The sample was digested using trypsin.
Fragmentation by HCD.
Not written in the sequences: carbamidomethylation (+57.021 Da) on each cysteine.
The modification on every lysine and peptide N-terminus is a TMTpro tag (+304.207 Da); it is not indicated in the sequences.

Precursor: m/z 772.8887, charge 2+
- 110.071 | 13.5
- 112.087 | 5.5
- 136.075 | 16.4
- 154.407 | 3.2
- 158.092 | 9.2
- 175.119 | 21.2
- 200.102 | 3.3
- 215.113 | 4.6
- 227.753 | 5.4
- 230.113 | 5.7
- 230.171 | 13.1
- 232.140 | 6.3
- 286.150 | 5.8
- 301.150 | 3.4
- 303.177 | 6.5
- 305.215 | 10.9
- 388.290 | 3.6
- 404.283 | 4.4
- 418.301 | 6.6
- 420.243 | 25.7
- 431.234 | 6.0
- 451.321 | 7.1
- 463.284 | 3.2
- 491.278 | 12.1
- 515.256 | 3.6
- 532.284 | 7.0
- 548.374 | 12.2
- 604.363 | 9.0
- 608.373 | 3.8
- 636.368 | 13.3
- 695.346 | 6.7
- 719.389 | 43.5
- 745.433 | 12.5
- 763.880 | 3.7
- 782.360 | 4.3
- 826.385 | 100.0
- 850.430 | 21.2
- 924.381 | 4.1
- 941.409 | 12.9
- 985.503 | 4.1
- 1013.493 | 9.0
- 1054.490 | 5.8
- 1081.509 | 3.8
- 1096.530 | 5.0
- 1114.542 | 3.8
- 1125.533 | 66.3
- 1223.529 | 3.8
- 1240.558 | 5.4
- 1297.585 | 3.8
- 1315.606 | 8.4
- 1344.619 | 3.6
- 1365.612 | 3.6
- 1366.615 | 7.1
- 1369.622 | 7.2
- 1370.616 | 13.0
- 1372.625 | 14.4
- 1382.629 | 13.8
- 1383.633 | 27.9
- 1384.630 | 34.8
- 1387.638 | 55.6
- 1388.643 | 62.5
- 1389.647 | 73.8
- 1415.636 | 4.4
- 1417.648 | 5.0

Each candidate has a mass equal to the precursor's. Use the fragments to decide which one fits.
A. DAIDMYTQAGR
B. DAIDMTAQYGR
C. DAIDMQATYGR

Candidate A. Matching b and y ions: 17 for A, 12 for B and 12 for C.

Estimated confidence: high, 99%
Explained peaks:
826.385,y7+
1125.533,y10+
719.389,b4+
420.243,b1+
175.119,y1+
850.430,b5+
136.075,imm(Y)
941.409,y8+
491.278,b2+
305.215,whole tag
158.092,y1-NH3+
1013.493,b6+
604.363,b3+
532.284,y5+
695.346,y6+
303.177,y3+
232.140,y2+
431.234,y4+
1054.490,y9+
286.150,y3-NH3+
230.113,internal TQ
112.087,imm(R-NH3)
1096.530,b7-H2O+
215.113,y2-NH3+
985.503,a6+
924.381,y8-NH3+
1114.542,b7+
763.880,prec-H2O++
515.256,y5-NH3+
301.150,internal TQA
200.102,internal QA
463.284,a2+